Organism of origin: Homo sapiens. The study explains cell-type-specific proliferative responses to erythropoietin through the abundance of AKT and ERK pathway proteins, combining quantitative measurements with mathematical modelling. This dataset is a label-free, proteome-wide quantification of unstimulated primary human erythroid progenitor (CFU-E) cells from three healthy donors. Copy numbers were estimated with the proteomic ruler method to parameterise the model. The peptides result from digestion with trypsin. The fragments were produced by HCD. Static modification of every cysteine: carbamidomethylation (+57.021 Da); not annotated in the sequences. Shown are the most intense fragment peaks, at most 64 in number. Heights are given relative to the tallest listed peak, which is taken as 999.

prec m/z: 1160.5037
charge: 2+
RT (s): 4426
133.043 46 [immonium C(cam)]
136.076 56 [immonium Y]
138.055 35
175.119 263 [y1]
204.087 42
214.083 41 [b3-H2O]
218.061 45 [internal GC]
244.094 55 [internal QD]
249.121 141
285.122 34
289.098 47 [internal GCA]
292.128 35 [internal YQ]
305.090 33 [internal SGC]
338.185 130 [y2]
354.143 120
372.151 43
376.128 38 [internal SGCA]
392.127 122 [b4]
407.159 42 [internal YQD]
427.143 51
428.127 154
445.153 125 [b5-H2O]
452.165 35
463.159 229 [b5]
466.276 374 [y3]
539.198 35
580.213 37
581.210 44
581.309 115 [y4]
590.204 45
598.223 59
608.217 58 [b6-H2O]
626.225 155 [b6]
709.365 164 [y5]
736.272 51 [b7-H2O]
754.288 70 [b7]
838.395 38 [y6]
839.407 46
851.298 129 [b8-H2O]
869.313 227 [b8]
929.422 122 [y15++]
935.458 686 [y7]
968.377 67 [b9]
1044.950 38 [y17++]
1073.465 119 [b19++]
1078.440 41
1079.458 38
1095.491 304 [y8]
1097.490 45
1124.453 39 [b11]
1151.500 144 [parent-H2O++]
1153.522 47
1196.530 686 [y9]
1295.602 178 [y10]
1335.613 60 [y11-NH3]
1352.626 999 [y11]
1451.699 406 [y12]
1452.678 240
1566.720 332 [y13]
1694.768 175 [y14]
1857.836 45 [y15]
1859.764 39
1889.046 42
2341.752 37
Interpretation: SSGCAYQDVGVTCPEQDKYR
Chance of being right: 99%
Close rivals: nothing close
Molecular formula: C95H146N28O36S2
Monoisotopic mass: 2318.9896 Da
Measured neutral mass: 2318.993 Da
Residues the ladder does not order: S1-G3